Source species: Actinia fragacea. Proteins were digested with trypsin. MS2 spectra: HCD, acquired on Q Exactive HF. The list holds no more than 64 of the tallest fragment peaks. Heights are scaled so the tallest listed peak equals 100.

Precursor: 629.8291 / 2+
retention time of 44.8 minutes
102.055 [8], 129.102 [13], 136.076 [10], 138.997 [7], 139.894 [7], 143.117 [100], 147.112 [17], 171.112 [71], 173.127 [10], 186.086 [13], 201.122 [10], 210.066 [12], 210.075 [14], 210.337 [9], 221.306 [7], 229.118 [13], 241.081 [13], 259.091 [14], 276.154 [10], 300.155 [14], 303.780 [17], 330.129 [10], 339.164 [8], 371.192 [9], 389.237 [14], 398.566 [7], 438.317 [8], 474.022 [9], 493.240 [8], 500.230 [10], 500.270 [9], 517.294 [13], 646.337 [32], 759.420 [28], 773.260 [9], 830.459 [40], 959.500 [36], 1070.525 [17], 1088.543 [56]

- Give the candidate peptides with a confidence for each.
  AVQ(+0.98)EALEQLEK
Reliability: confident
Other possibilities: none in contention

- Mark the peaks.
  102.055 imm(E); 129.102 y1-18; 143.117 a2; 147.112 y1; 171.112 b2; 201.122 int VQ(+0.98)-28; 229.118 int VQ(+0.98); 241.081 int Q(+0.98)E-18; 259.091 int Q(+0.98)E; 276.154 y2; 300.155 b3; 330.129 int Q(+0.98)EA; 371.192 int LEQ; 389.237 y3; 500.230 b5; 500.270 y4-17; 517.294 y4; 646.337 y5; 759.420 y6; 830.459 y7; 959.500 y8; 1070.525 y9-18; 1088.543 y9

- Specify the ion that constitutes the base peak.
  The peak at m/z 143.117 is a2: the first 2 residues (AV), charge 1+, minus CO.

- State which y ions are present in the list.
  y1, y2, y3, y4, y5, y6, y7, y8 and y9.

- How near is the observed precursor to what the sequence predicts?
  -1.3 ppm, based on a calculated m/z of 629.8299.

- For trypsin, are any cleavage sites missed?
  Zero missed sites.